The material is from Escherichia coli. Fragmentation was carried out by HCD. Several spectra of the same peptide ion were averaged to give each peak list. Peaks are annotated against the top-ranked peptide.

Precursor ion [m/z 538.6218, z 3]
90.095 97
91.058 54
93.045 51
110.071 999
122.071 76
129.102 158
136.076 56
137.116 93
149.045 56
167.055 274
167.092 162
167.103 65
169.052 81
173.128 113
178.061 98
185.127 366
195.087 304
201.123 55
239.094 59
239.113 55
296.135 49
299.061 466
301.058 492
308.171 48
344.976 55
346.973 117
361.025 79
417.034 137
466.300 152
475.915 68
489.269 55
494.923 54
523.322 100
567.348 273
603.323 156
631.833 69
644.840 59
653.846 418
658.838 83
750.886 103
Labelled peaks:
185.13	y(1)
466.30	y(4)
567.35	y(5)
489.27	y(8)²⁺
603.32	y(10)²⁺
653.85	y(11)²⁺
750.89	y(13)²⁺
308.17	b(3)
644.84	y(11)-H2O²⁺
167.09	int. GH-CO
173.13	int. TV-CO
195.09	int. GH
201.12	int. TV
239.11	int. HT
296.14	int. GHT
110.07	imm H
Matches:
  IGHTVER[+10.0083]EDTPAIR[+10.0083]: 0.99
PTMs: a heavy SILAC label on R7 and a heavy SILAC label on R14 | Elemental formula: C55[13C]12H112N14[15N]8O23 | Bond coverage: 7 of 13 | Source protein: Large ribosomal subunit protein uL30 (rpmD, P0AG51) | Position in protein: 32-45 | Organism: Escherichia coli | Stretches of unproven order: G2-H3, V5-E6, R7-D9, P11-I13